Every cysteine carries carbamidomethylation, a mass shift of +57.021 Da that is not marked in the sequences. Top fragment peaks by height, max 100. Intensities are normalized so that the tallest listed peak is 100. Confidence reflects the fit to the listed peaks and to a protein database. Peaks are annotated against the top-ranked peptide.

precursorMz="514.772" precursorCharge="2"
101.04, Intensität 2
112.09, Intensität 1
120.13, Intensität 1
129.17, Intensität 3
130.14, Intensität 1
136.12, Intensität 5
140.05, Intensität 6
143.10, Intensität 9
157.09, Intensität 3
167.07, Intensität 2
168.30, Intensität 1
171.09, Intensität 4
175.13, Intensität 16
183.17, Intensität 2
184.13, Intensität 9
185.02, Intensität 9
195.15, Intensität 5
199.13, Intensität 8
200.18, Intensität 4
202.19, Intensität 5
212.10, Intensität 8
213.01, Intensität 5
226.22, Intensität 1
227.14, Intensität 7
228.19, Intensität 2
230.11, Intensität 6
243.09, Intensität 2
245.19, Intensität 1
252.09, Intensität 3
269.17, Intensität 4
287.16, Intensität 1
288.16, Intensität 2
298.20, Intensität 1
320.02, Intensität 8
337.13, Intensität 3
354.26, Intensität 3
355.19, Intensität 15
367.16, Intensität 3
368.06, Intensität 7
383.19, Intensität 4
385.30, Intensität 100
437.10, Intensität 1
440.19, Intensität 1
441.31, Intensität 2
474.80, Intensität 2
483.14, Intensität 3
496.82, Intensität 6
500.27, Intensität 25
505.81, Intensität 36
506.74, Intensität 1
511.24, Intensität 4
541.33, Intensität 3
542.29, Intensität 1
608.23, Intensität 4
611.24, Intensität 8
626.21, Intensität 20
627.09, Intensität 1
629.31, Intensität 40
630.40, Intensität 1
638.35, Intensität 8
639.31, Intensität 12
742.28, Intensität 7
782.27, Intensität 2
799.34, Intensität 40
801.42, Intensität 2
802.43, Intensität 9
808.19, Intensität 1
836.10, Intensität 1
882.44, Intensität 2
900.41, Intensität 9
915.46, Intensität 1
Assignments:
m/z 175.13: y1 +R
m/z 288.16: y2 +L
m/z 385.30: y3 +P
m/z 500.27: y4 +D
m/z 629.31: y5 +E
m/z 799.34: y7 +GL
m/z 900.41: y8 +T
m/z 230.11: b2 +QT
m/z 157.09: y1-H2O
m/z 367.16: y3-H2O
m/z 611.24: y5-H2O
m/z 212.10: b2-H2O
m/z 269.17: b3-H2O
m/z 383.19: b4-NH3
m/z 511.24: b5-H2O
m/z 626.21: b6-H2O
m/z 202.19: a2
m/z 505.81: precursor-H2O(2+)
m/z 627.09: b6-H2O iso1
m/z 630.40: y5 iso1
Best match: QTGLEDPLR
ID confidence: high
Elemental formula: C43H73N13O16
Matched intensity: 62%
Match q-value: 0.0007
Neutral mass: 1027.529 Da

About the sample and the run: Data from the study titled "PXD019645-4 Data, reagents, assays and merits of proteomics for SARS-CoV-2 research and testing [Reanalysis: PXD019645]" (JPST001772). Enzymatic digestion was performed using trypsin. The spectra were recorded on Orbitrap Fusion Lumos. Fragment m/z values are accurate only to about 0.5.